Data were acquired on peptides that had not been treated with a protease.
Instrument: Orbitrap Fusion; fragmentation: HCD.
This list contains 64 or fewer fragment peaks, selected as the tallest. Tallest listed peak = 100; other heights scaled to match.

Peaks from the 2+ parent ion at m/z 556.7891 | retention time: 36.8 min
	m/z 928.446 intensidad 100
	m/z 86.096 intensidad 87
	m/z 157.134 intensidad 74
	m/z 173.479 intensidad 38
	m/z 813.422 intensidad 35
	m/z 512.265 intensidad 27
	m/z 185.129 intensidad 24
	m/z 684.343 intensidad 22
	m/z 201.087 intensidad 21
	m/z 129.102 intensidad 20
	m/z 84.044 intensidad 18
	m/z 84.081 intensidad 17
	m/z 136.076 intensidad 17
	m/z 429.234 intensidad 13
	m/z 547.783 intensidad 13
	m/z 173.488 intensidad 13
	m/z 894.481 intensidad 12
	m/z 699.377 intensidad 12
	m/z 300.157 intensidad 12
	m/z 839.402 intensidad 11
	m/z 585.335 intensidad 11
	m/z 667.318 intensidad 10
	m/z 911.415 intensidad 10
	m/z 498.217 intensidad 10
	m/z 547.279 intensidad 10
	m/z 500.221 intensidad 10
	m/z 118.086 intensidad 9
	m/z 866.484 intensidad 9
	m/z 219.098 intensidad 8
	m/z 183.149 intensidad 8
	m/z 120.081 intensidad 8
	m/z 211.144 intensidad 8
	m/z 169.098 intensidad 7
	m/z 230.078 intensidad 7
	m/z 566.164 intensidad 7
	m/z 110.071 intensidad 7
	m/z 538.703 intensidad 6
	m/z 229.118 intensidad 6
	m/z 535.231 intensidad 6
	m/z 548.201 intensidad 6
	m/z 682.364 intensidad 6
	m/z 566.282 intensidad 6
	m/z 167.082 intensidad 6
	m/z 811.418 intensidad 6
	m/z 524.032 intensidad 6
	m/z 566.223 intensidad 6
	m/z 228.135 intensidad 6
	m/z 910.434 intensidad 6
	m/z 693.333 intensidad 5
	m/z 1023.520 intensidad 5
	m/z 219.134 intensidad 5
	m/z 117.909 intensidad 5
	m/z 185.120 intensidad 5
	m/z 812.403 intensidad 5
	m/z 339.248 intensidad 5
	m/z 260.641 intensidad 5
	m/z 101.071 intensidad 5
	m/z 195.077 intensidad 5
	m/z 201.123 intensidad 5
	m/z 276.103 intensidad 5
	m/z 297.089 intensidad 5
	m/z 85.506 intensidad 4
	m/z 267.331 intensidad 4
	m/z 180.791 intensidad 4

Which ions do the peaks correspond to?
84.044  imm. E-H2O
86.096  imm. L/I
157.134  a2
183.149  internal PL-CO
185.129  b2
201.087  y2-H2O
201.123  internal LD-CO
211.144  internal PL
219.098  y2
229.118  internal LD
230.078  internal DN
300.157  b3
429.234  y4
500.221  internal DNNR
512.265  b9²⁺
547.783  precursor-H2O²⁺
585.335  y5
667.318  b6-NH3
684.343  b6
699.377  y6
813.422  y7
866.484  a8
894.481  b8
910.434  y8-H2O
911.415  y8-NH3
928.446  y8
1023.520  b9

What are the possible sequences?
ALDNNRPLEA
Confidence: 99%
Runners-up: none